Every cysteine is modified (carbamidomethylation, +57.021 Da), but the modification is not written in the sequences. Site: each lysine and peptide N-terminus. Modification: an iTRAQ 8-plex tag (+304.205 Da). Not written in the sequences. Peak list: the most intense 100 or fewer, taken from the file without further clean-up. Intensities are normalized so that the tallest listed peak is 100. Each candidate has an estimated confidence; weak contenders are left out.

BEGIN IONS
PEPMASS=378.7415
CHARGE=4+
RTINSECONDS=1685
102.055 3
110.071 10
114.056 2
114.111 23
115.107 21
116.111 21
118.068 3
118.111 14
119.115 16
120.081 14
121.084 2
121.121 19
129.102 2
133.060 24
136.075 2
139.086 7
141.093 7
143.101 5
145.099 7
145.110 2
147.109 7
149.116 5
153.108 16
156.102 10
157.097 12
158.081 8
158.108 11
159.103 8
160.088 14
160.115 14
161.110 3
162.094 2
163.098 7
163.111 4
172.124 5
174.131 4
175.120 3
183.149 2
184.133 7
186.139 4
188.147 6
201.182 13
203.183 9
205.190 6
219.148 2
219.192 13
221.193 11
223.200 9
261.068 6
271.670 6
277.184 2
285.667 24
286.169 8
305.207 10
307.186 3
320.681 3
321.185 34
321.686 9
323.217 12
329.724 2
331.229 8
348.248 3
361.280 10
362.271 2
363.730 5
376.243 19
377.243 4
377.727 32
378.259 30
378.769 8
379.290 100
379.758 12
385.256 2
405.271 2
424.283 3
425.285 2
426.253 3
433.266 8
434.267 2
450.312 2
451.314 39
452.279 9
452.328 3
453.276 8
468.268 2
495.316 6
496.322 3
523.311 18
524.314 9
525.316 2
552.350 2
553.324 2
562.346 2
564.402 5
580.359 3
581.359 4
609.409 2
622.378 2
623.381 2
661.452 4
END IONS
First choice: GAHALPPLK [98%]
Calculated monoisotopic mass: 1510.9445 Da
Mass error: -5.0 ppm
Intensity explained: 29%
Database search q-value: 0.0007
Order not shown by the fragments: G1-A2, L5-P6
Peak annotations:
  110.071 imm(H)
  114.111 reporter
  115.107 reporter
  116.111 reporter
  118.111 reporter
  119.115 reporter
  121.121 reporter
  285.667 b3++
  286.169 b3++ isotope
  321.185 b4++
  321.686 b4++ isotope
  331.229 y3++
  405.271 a2
  426.253 b6++
  433.266 b2
  434.267 b2 isotope
  451.314 y1
  564.402 y2
  661.452 y3

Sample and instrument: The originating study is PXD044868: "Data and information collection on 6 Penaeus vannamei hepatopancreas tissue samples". The sample originates from Penaeus vannamei. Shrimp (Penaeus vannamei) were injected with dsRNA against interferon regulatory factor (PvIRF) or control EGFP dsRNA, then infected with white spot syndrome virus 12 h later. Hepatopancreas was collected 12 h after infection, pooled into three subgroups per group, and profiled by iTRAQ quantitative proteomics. Conditions of this sample: material: hepatopancreas; treatment: white spot syndrome virus infection; time: 12 h post infection. The protease used was trypsin. The instrument used was Q Exactive HF.